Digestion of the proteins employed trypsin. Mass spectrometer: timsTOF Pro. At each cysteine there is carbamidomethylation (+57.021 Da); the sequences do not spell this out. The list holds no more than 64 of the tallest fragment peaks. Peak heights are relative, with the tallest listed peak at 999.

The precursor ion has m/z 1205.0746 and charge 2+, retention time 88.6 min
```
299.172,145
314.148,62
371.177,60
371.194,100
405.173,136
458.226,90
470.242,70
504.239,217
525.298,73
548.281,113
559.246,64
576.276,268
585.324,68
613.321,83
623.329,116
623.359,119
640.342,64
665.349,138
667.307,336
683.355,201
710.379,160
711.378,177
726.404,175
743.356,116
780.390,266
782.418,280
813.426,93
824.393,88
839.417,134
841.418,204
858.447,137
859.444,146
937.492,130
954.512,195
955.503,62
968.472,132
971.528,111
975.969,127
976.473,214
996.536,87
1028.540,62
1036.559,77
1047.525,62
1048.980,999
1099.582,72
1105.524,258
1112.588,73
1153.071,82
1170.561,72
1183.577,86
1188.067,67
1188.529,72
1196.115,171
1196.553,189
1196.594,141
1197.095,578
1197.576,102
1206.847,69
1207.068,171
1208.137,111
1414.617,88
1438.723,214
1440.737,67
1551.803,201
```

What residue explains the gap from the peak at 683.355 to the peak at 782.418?
Delta = 99.063; match: valine (V) (residue mass 99.068).

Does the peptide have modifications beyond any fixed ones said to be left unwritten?
No reportable modification.

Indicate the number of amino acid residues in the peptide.
Residues: 20.

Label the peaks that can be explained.
y(3)+ 405.173
internal PSWV 470.242
y(4)+ 504.239
b(6)-H2O+ 665.349
y(5)+ 667.307
b(6)+ 683.355
y(6)+ 780.390
b(7)+ 782.418
y(17)++ 1048.980
y(18)++ 1105.524
y(9)+ 1170.561
prec-NH3++ 1196.553
y(11)+ 1414.617

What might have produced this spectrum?
1) AQIPSWVNVDEFNELYVDDR: 0.99
Probable second peptide in the scan: QGQYVPMAIEEQVCVIYAGVR, 2+, precursor 1205.59. Ions: b(3)+ 314.148, b(5)+ 576.276, y(8)+ 937.492, y(9)+ 1036.559